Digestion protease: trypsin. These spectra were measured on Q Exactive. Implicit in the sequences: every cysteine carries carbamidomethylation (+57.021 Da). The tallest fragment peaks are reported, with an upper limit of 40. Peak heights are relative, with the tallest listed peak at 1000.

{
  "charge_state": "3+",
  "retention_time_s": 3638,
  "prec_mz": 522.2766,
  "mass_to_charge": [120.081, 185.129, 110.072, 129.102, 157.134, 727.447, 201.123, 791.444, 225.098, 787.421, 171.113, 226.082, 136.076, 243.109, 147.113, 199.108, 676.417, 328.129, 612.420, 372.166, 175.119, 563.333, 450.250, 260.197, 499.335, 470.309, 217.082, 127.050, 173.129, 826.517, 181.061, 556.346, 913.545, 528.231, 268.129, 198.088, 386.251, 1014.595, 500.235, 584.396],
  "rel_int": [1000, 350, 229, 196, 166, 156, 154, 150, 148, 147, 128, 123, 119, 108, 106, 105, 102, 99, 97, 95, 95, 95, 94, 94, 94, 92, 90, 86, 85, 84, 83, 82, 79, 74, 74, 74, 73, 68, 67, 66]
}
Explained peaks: 147.113 [y1 +K]; 450.250 [y3 +M[+15.9949]R]; 563.333 [y4 +I]; 676.417 [y5 +L]; 791.444 [y6 +D]; 243.109 [b2 +QN]; 129.102 [y1-H2O]; 386.251 [y3-CH4SO]; 499.335 [y4-CH4SO]; 612.420 [y5-CH4SO]; 727.447 [y6-CH4SO]; 826.517 [y7-CH4SO]; 913.545 [y8-CH4SO]; 1014.595 [y9-CH4SO]; 225.098 [b2-H2O]; 226.082 [b2-NH3]; 372.166 [b3-H2O]; 500.235 [internal PTSVD]; 120.081 [imm F]
Putative IDs:
* QNFPTSVDLIM[+15.9949]RK	0.99
Calculated mass: 1563.8079 Da | Share of listed intensity explained: 54% | Backbone bonds with an ion: 6 of 12 | Neutral mass: 1563.808 Da | Order not shown by the fragments: Q1-N2, F3-V7, M11-R12